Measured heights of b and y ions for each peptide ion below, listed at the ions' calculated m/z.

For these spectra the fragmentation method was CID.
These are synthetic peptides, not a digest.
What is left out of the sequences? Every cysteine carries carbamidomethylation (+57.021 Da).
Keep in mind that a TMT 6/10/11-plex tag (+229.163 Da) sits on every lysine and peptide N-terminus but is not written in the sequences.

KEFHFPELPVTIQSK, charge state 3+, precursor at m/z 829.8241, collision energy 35
<pre>
358.739 [5%] = b2 2+
376.276 [11%] = y1
432.273 [6%] = b3 2+
463.308 [14%] = y2
500.803 [38%] = b4 2+
501.313 [26%] = y7 2+
557.855 [3%] = y8 2+
574.337 [57%] = b5 2+
587.428 [3%] = b1
591.366 [22%] = y3
622.377 [3%] = y9 2+
670.903 [11%] = y10 2+
687.385 [75%] = b7 2+
704.450 [15%] = y4
716.471 [12%] = b2
743.927 [72%] = b8 2+
744.437 [67%] = y11 2+
792.453 [9%] = b9 2+
805.498 [26%] = y5
812.967 [5%] = y12 2+
841.987 [15%] = b10 2+
863.539 [5%] = b3
886.501 [7%] = y13 2+
892.511 [4%] = b11 2+
904.567 [8%] = y6
949.053 [9%] = b12 2+
1000.598 [23%] = b4
1001.619 [100%] = y7
1013.082 [16%] = b13 2+
1056.598 [4%] = b14 2+
1114.703 [10%] = y8
1147.666 [26%] = b5
1243.746 [2%] = y9
1244.719 [2%] = b6
1340.799 [35%] = y10
1373.762 [2%] = b7
1486.846 [6%] = b8
1487.867 [6%] = y11
</pre>

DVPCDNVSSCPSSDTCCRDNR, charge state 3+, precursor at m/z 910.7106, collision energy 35
<pre>
289.162 [35%] = y2
345.197 [33%] = b1
404.189 [2%] = y3
440.679 [2%] = y6 2+
444.266 [35%] = b2
491.203 [59%] = y7 2+
541.318 [4%] = b3
548.717 [4%] = y8 2+
592.233 [6%] = y9 2+
684.275 [11%] = y11 2+
701.349 [7%] = b4
764.290 [7%] = y12 2+
807.806 [6%] = y13 2+
816.376 [80%] = b5
851.322 [9%] = y14 2+
880.351 [33%] = y6
900.857 [11%] = y15 2+
930.419 [13%] = b6
957.878 [70%] = y16 2+
981.399 [9%] = y7
1015.391 [4%] = y17 2+
1029.487 [15%] = b7
1095.407 [4%] = y18 2+
1096.426 [2%] = y8
1116.519 [6%] = b8
1143.933 [74%] = y19 2+
1163.972 [6%] = b18 2+
1193.467 [43%] = y20 2+
1203.551 [7%] = b9
1221.485 [100%] = b19 2+
1270.490 [2%] = y10
1278.506 [19%] = b20 2+
1363.582 [9%] = b10
1367.543 [2%] = y11
1749.726 [15%] = b14
</pre>

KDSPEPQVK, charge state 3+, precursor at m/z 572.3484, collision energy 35
<pre>
294.218 [3%] = b1 2+
302.205 [2%] = y3 2+
350.731 [18%] = y4 2+
351.731 [74%] = b2 2+
376.276 [25%] = y1
395.247 [16%] = b3 2+
415.253 [9%] = y5 2+
443.774 [12%] = b4 2+
463.779 [3%] = y6 2+
475.344 [19%] = y2
507.295 [9%] = y7 2+
508.295 [89%] = b5 2+
556.821 [19%] = b6 2+
564.809 [2%] = y8 2+
587.428 [2%] = b1
603.403 [5%] = y3
620.851 [18%] = b7 2+
670.385 [9%] = b8 2+
700.456 [100%] = y4
702.455 [11%] = b2
789.487 [4%] = b3
829.498 [2%] = y5
926.551 [8%] = y6
1013.583 [14%] = y7
1015.582 [14%] = b5
</pre>

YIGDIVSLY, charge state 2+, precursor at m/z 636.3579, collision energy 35
<pre>
295.165 [20%] = y2
382.197 [30%] = y3
791.450 [40%] = b5
890.518 [100%] = b6
977.551 [60%] = b7
1090.635 [20%] = b8
</pre>

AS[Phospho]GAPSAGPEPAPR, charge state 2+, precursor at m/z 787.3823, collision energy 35
<pre>
272.172 [5%] = y2
301.207 [10%] = b1
440.262 [59%] = y4
441.227 [11%] = y9 2+
468.206 [9%] = b2
489.754 [2%] = y10 2+
525.227 [6%] = b3
569.304 [3%] = y5
596.264 [51%] = b4
637.282 [1%] = y13 2+
666.357 [10%] = y6
693.317 [3%] = b5
723.378 [28%] = y7
794.416 [8%] = y8
851.386 [4%] = b7
881.448 [4%] = y9
908.408 [5%] = b8
978.500 [100%] = y10
1049.537 [6%] = y11
1106.559 [62%] = y12
1134.503 [29%] = b10
1273.557 [4%] = y13
1302.593 [9%] = b12
</pre>

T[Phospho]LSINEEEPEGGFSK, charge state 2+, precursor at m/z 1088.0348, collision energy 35
<pre>
376.276 [25%] = y1
411.184 [7%] = b1
463.308 [6%] = y2
475.761 [10%] = y7 2+
524.268 [3%] = b2
610.376 [4%] = y3
611.300 [3%] = b3
667.398 [7%] = y4
669.325 [1%] = y10 2+
724.384 [35%] = b4
726.346 [2%] = y11 2+
826.404 [2%] = y13 2+
838.427 [9%] = b5
853.462 [5%] = y6
882.946 [3%] = y14 2+
950.514 [100%] = y7
967.470 [11%] = b6
1079.557 [3%] = y8
1096.512 [4%] = b7
1208.600 [21%] = y9
1225.555 [31%] = b8
1337.642 [10%] = y10
1451.650 [32%] = b10
1508.672 [2%] = b11
1564.769 [10%] = y12
1565.693 [6%] = b12
1651.801 [16%] = y13
1712.762 [2%] = b13
1764.885 [14%] = y14
1799.794 [1%] = b14
</pre>

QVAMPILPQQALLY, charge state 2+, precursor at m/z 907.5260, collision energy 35
<pre>
358.229 [3%] = b1
457.297 [4%] = b2
528.334 [12%] = b3
659.375 [71%] = b4
832.456 [60%] = y7
869.512 [41%] = b6
945.540 [28%] = y8
982.596 [100%] = b7
1155.677 [50%] = y10
1207.707 [3%] = b9
1286.718 [4%] = y11
1335.766 [1%] = b10
1357.755 [3%] = y12
1406.803 [3%] = b11
1456.823 [1%] = y13
</pre>

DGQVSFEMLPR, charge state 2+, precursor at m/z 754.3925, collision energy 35
<pre>
272.172 [13%] = y2
345.197 [33%] = b1
385.256 [5%] = y3
402.219 [10%] = b2
516.296 [82%] = y4
530.277 [44%] = b3
553.787 [2%] = y9 2+
629.346 [38%] = b4
645.339 [9%] = y5
716.378 [25%] = b5
792.407 [12%] = y6
863.446 [19%] = b6
879.439 [53%] = y7
978.508 [29%] = y8
992.489 [100%] = b7
1106.566 [10%] = y9
1123.529 [53%] = b8
1163.588 [66%] = y10
1236.613 [52%] = b9
1333.666 [6%] = b10
</pre>

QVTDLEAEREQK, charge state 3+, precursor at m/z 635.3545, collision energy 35
<pre>
358.229 [8%] = b1
376.276 [11%] = y1
395.243 [12%] = y4 2+
457.297 [5%] = b2
459.764 [2%] = y5 2+
495.283 [32%] = y6 2+
504.334 [9%] = y2
558.345 [4%] = b3
559.804 [2%] = y7 2+
616.346 [100%] = y8 2+
673.372 [48%] = b4
700.865 [3%] = b10 2+
724.383 [11%] = y10 2+
764.894 [5%] = b11 2+
773.917 [31%] = y11 2+
786.456 [6%] = b5
789.478 [2%] = y4
915.498 [16%] = b6
986.536 [4%] = b7
989.558 [1%] = y6
1115.578 [4%] = b8
</pre>

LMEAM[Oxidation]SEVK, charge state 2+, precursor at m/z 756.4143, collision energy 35
<pre>
343.254 [57%] = b1
376.276 [73%] = y1
474.295 [48%] = b2
475.344 [100%] = y2
603.337 [90%] = b3
604.387 [42%] = y3
674.374 [70%] = b4
691.419 [41%] = y4
821.410 [13%] = b5
838.454 [17%] = y5
908.442 [9%] = b6
909.491 [48%] = y6
1037.484 [43%] = b7
1038.534 [48%] = y7
1136.553 [42%] = b8
1169.574 [42%] = y8
</pre>

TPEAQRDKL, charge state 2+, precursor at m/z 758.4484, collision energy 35
<pre>
331.218 [33%] = b1
456.759 [2%] = b6 2+
480.295 [11%] = y6 2+
489.360 [98%] = y2
514.272 [18%] = b7 2+
544.817 [1%] = y7 2+
557.313 [30%] = b3
593.343 [45%] = y8 2+
604.387 [16%] = y3
628.350 [7%] = b4
692.901 [25%] = b8 2+
888.546 [5%] = y5
912.510 [10%] = b6
959.584 [31%] = y6
1027.537 [100%] = b7
1088.626 [2%] = y7
1185.679 [99%] = y8
</pre>

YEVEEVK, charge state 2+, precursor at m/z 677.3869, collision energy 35
<pre>
376.276 [55%] = y1
393.234 [37%] = b1
416.753 [2%] = y5 2+
475.344 [71%] = y2
481.274 [5%] = y6 2+
522.276 [100%] = b2
604.387 [62%] = y3
621.345 [68%] = b3
733.429 [64%] = y4
750.387 [53%] = b4
832.498 [77%] = y5
879.430 [83%] = b5
961.540 [51%] = y6
978.498 [42%] = b6
</pre>

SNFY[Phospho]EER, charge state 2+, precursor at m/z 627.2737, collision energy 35
<pre>
304.162 [49%] = y2
317.202 [6%] = b1
431.245 [9%] = b2
433.204 [2%] = y3
578.314 [100%] = b3
676.234 [5%] = y4
821.343 [16%] = b4
823.302 [10%] = y5
937.345 [9%] = y6
950.386 [64%] = b5
1079.428 [37%] = b6
</pre>